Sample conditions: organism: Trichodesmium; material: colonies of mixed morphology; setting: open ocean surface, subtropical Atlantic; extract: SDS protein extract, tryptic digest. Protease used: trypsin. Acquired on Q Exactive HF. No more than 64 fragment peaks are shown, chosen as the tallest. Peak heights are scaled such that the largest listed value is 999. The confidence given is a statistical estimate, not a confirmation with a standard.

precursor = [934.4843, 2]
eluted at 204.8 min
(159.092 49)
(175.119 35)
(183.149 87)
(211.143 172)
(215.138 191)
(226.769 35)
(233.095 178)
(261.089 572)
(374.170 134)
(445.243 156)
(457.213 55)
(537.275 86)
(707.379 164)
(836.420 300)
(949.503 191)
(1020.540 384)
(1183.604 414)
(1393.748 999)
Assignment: MELTPIYAIEAVGSFAR
Match confidence: very high, 99%
Modifications: none | Elemental formula: C85H134N20O25S | Calculated mass: 1866.9550 Da | Error: -0.5 ppm | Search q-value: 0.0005 | Measured neutral mass: 1866.954 Da | Order taken from the database: M1-E2, P5-I6, A11-V12, G13-A16
Annotation:
(159.092 49) = n/a
(175.119 35) = y1
(183.149 87) = internal PI-CO
(211.143 172) = internal PI
(215.138 191) = internal LT
(226.769 35) = n/a
(233.095 178) = a2
(261.089 572) = b2
(374.170 134) = b3
(445.243 156) = internal PIYA
(457.213 55) = b4-H2O
(537.275 86) = y5
(707.379 164) = y7
(836.420 300) = y8
(949.503 191) = y9
(1020.540 384) = y10
(1183.604 414) = y11
(1393.748 999) = y13